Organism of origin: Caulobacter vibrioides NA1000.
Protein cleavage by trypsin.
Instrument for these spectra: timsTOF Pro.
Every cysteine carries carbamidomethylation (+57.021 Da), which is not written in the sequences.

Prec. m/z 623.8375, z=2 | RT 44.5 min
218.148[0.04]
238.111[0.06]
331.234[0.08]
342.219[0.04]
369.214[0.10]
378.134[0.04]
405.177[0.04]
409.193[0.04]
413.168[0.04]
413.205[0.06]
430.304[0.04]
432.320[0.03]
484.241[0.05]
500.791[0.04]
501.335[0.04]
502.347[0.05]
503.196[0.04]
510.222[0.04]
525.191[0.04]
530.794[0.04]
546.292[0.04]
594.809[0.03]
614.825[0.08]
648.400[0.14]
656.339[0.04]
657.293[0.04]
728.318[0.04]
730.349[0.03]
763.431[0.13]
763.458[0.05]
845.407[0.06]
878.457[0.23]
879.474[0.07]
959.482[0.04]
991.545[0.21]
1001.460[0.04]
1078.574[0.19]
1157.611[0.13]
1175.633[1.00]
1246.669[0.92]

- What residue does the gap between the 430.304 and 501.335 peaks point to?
  The peaks are 71.031 apart, matching alanine (A) with residue mass 71.037.

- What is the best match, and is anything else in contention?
  APSLDDFAVLAK (confidence 99%)

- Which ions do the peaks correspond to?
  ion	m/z
y2	218.148
y3	331.234
y4	430.304
y5	501.335
y6	648.400
y7	763.431
y8	878.457
y9	991.545
y10	1078.574
y11	1175.633
b4	369.214
b5	484.241
y10-H2O++	530.794
y11-H2O	1157.611
b7-H2O	728.318
precursor-H2O++	614.825
precursor	1246.669
int PSLD	413.205

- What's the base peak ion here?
  The ion observed at m/z 1175.633 is y11. It represents the last 11 residues (PSLDDFAVLAK), charge 1+.

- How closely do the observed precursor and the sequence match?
  The theoretical value, m/z 623.8375, yields a relative error of 0.0 ppm.